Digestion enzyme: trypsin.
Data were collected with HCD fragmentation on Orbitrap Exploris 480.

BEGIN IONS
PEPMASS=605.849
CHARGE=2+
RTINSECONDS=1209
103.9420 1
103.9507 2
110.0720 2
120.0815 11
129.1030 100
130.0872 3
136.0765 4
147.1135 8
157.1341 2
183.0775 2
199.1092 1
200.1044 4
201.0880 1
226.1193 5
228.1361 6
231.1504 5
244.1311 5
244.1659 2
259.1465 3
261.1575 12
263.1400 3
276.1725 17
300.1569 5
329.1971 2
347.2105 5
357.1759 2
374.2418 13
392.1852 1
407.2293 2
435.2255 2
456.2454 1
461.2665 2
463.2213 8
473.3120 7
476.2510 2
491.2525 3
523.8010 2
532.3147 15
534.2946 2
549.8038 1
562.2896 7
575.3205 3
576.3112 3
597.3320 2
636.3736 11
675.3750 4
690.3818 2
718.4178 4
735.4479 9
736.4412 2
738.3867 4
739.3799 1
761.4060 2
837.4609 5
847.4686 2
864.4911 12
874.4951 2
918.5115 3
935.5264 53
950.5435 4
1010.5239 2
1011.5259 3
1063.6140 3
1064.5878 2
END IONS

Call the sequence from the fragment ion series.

Precursor at m/z 605.849 and 2+, hence neutral mass 1209.683 Da.

y-ion series, C-terminus onward, starting at 19.018 (water plus a proton):
y1 147.1135: +128.0957 = K
y2 261.1575: +114.0440 = N
y3 374.2418: +113.0843 = L/I
y4 473.3120: +99.0702 = V
y5 636.3736: +163.0616 = Y
y6 735.4479: +99.0743 = V
y7 864.4911: +129.0432 = E
y8 935.5264: +71.0353 = A
y9 1063.6140: +128.0876 = K
From the final y ion to the whole peptide (MH+): 147.08 = F

The b ladder begins at 1.007 (a proton) and is read from the N-terminus:
b2 276.1725: +275.1652 = perhaps F + K (order unknown)
b3 347.2105: +71.0380 = A
b4 476.2510: +129.0405 = E
b5 575.3205: +99.0695 = V
b6 738.3867: +163.0662 = Y
b7 837.4609: +99.0742 = V
b8 950.5435: +113.0826 = L/I
b9 1064.5878: +114.0443 = N
From the end of the b ladder to the whole peptide (MH+, less water): 128.09 = K

Sequence matched: FKAEVYVLNK (theoretical mass 1209.676 Da). The ladders do not distinguish L from I.

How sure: 99%
Fragment matches: 120.0815 = imm F | 129.1030 = y1-H2O | 130.0872 = y1-NH3 | 136.0765 = imm Y | 147.1135 = y1 | 183.0775 = AE-H2O internal | 201.0880 = AE internal | 228.1361 = LN internal | 244.1311 = y2-NH3 | 259.1465 = b2-NH3 | 261.1575 = y2 | 263.1400 = VY internal | 276.1725 = b2 | 300.1569 = AEV internal | 329.1971 = b3-H2O | 347.2105 = b3 | 374.2418 = y3 | 392.1852 = EVY internal | 463.2213 = AEVY internal | 473.3120 = y4 | 476.2510 = b4 | 491.2525 = EVYV internal | 523.8010 = y9-NH3^2 | 532.3147 = y9^2 | 575.3205 = b5 | 597.3320 = precursor-NH3^2 | 636.3736 = y5 | 718.4178 = y6-NH3 | 735.4479 = y6 | 738.3867 = b6 | 837.4609 = b7 | 847.4686 = y7-NH3 | 864.4911 = y7 | 918.5115 = y8-NH3 | 935.5264 = y8 | 950.5435 = b8 | 1063.6140 = y9 | 1064.5878 = b9